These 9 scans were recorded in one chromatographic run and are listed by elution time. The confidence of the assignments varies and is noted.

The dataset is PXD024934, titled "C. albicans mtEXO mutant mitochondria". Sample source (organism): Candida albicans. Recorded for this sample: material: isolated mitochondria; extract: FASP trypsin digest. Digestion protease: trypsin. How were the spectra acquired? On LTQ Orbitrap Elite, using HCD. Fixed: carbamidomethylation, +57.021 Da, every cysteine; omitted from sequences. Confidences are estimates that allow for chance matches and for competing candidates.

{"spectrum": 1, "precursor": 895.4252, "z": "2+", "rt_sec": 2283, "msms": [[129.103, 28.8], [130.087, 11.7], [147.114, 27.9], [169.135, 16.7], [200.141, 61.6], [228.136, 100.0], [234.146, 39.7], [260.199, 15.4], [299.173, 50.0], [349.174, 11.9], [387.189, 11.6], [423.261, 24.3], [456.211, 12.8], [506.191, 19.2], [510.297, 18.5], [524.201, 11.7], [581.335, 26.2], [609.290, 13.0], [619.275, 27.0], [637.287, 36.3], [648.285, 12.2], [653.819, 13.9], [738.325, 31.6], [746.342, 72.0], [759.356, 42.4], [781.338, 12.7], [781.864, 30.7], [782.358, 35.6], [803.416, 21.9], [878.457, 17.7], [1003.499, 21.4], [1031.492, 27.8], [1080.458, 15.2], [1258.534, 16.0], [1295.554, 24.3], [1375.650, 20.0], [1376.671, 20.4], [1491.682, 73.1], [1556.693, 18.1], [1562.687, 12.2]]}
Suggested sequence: NLAPVSQGGGQPPSEDSK with a sodium ion in place of a proton (+21.982 Da) (unlocalised) 0.40; or another sequence or form 0.60
Fragment assignments:
129.10	y1-H2O
130.09	y1-NH3
147.11	y1
200.14	a2
228.14	b2
234.15	y2
299.17	b3
349.17	y3
648.29	y13^2
746.34	y15^2
781.34	y7
781.86	y16^2
1080.46	y11
1295.55	y13
1491.68	y15
1556.69	b16

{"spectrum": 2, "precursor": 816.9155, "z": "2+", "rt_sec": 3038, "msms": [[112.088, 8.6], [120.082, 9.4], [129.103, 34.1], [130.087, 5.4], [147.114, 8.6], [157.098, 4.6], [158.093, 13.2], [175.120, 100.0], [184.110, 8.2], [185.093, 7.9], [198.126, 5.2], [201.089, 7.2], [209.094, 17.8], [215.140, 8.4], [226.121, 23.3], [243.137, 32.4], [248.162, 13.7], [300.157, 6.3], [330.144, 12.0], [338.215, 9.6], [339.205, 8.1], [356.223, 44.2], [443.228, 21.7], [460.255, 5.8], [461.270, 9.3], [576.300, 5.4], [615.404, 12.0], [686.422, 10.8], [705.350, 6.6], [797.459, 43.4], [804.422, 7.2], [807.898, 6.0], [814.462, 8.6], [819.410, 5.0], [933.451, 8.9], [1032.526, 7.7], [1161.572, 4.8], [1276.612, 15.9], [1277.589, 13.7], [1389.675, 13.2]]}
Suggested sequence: NKIDEVEVEDNVTK picked at isotope +1 0.99
Chemical formula: C68H114N18O28; Calculated monoisotopic mass: 1630.8050 Da
Fragment assignments:
129.10	y1-H2O
130.09	y1-NH3
147.11	y1
226.12	b2-NH3
248.16	y2
338.22	b3-H2O
339.21	b3-NH3
356.22	b3
461.27	y4
576.30	y5
705.35	y6
804.42	y7
807.90	p-NH3^2
933.45	y8
1032.53	y9
1161.57	y10
1276.61	y11
1389.68	y12

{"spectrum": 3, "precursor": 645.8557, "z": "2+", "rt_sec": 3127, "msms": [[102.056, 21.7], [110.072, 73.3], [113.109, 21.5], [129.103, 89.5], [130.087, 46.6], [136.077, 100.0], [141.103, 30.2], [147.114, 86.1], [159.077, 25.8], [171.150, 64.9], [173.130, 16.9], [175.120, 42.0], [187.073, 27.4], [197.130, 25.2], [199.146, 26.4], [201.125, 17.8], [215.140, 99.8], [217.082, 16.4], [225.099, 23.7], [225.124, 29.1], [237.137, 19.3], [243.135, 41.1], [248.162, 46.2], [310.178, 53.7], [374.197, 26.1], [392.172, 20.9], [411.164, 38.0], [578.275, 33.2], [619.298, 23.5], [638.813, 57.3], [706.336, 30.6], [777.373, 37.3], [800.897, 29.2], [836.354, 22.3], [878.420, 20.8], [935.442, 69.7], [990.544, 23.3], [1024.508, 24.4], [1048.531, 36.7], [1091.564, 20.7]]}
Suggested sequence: GEISAIKDIDTK picked at isotope +1 0.55; or another sequence or form 0.45
Fragment assignments:
102.06	imm(E)
129.10	y1-H2O
130.09	y1-NH3
147.11	y1
159.08	a2
187.07	b2
248.16	y2
990.54	y9

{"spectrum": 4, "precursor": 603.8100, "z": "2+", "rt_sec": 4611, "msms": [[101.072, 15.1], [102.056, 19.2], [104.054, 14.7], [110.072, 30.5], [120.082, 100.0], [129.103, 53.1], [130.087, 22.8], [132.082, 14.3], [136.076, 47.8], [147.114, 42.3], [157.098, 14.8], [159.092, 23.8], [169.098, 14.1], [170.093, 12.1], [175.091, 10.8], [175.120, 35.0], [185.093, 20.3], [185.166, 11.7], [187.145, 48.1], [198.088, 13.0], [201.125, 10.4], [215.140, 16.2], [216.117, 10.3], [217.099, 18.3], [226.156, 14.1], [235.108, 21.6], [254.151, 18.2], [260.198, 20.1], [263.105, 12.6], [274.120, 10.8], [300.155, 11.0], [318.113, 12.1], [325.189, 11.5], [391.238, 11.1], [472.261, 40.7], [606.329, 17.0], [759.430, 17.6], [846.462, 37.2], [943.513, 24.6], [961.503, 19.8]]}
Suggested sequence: FDPSLEQELK picked at isotope +1 0.99
Chemical formula: C54H84N12O19; Calculated monoisotopic mass: 1204.5976 Da
Fragment assignments:
101.07	imm(Q)
102.06	imm(E)
120.08	imm(F)
129.10	y1-H2O
130.09	y1-NH3
147.11	y1
235.11	a2
260.20	y2
263.11	b2
472.26	y8^2
759.43	y6
846.46	y7
943.51	y8

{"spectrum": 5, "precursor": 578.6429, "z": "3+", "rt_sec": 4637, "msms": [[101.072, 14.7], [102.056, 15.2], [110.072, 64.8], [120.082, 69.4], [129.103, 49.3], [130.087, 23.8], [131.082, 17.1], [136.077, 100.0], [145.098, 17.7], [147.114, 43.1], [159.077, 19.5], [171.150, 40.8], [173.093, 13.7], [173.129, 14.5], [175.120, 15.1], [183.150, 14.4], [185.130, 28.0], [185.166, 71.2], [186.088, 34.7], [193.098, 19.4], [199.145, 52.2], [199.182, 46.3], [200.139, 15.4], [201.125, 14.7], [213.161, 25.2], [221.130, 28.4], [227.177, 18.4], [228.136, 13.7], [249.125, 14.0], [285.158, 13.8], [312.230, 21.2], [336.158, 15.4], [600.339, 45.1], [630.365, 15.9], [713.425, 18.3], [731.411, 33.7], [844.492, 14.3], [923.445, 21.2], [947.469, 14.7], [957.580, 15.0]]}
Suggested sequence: LVANLGEIYAHNQYK picked at isotope +1 0.45; or another sequence or form 0.55
Fragment assignments:
101.07	imm(Q)
102.06	imm(E)
110.07	imm(H)
129.10	y1-H2O
130.09	y1-NH3
136.08	imm(Y)
147.11	y1
185.17	a2
213.16	b2
285.16	internal VAN
923.45	y7

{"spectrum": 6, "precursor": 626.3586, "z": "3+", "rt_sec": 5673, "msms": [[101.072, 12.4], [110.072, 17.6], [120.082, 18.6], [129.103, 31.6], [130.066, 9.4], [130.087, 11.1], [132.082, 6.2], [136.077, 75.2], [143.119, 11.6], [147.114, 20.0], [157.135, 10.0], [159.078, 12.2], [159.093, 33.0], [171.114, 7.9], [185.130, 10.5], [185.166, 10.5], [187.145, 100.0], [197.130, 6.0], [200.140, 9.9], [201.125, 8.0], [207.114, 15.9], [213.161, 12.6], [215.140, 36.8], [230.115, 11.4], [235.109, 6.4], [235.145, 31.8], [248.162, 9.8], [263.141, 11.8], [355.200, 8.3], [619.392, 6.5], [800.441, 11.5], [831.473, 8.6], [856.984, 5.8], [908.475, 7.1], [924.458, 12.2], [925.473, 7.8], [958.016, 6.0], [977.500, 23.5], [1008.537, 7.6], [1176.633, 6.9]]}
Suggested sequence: TILASTIAKPFQEEVTK picked at isotope +1 0.90
Chemical formula: C85H142N20O27; Calculated monoisotopic mass: 1875.0353 Da
Fragment assignments:
101.07	imm(Q)
120.08	imm(F)
129.10	y1-H2O
130.09	y1-NH3
147.11	y1
187.15	a2
197.13	b2-H2O
215.14	b2
248.16	y2
977.50	y8
1176.63	y10

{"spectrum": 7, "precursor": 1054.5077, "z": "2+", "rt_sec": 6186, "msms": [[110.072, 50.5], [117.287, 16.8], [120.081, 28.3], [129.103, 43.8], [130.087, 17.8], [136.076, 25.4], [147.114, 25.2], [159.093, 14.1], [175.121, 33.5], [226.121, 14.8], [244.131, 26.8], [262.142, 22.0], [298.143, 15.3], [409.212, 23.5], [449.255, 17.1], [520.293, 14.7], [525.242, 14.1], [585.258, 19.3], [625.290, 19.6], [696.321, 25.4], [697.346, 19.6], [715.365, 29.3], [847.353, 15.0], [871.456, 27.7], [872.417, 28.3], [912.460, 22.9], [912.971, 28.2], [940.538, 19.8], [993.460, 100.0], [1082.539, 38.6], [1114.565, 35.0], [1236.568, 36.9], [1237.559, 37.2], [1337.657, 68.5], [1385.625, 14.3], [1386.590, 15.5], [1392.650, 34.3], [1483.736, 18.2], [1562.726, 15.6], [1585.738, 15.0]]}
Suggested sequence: KDEATGLGVGWPAEATDFDK picked at isotope +1 0.99
Chemical formula: C93H139N23O33; Calculated monoisotopic mass: 2105.9906 Da
Fragment assignments:
120.08	imm(F)
129.10	y1-H2O
130.09	y1-NH3
147.11	y1
159.09	imm(W)
226.12	b2-H2O
244.13	b2
262.14	y2
298.14	internal PAE
409.21	y3
585.26	b6-NH3
625.29	y5
696.32	y6
697.35	b7-H2O
715.37	b7
871.46	b9
993.46	y9
1114.57	b11
1236.57	y11
1392.65	y13

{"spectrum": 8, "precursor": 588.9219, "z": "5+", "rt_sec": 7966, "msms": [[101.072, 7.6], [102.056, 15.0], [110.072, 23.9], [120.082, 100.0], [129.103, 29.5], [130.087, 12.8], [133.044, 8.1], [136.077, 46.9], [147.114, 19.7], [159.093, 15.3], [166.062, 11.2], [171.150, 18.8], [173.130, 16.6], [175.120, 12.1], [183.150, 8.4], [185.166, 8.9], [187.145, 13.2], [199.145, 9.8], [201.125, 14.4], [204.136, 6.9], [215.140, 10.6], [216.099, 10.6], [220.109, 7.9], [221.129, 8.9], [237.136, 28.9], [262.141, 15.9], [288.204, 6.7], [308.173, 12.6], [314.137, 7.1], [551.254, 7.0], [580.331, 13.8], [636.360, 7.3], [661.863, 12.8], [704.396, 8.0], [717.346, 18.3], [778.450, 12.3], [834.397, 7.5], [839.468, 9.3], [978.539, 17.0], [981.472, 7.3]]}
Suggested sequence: VHAVTKPLPTDYIACTAFLHDLLVDK picked at isotope +3 0.90
Chemical formula: C135H213N33O38S; Calculated monoisotopic mass: 2936.5470 Da
Fragment assignments:
110.07	imm(H)
120.08	imm(F)
129.10	y1-H2O
130.09	y1-NH3
133.04	imm(C(cam))
136.08	imm(Y)
147.11	y1
173.13	internal VT-CO
201.13	internal VT
237.14	b2
262.14	y2
308.17	b3
314.14	internal PTD
580.33	b11^2
636.36	y11^2
661.86	b12^2
839.47	y7

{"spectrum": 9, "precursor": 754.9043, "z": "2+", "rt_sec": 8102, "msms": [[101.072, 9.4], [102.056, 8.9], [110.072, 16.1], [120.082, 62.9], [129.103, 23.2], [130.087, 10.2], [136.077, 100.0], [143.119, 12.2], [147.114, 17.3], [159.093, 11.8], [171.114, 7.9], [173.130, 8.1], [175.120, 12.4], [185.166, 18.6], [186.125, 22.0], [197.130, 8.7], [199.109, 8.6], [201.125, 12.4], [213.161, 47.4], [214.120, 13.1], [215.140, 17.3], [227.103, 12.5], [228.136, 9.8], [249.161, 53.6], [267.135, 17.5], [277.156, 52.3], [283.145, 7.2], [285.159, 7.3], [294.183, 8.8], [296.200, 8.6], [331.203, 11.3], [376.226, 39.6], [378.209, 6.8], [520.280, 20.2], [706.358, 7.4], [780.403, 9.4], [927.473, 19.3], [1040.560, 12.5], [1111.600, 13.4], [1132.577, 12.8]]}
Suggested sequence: LYVPESIWPEFK picked at isotope +1 0.99
Chemical formula: C75H106N14O19; Calculated monoisotopic mass: 1506.7759 Da
Fragment assignments:
102.06	imm(E)
120.08	imm(F)
129.10	y1-H2O
130.09	y1-NH3
136.08	imm(Y)
147.11	y1
159.09	imm(W)
173.13	internal SI-CO
197.13	internal VP
199.11	internal PE-CO
201.13	internal SI
227.10	internal PE
249.16	a2
277.16	b2
294.18	y2
376.23	b3
520.28	y4
706.36	y5
1132.58	y9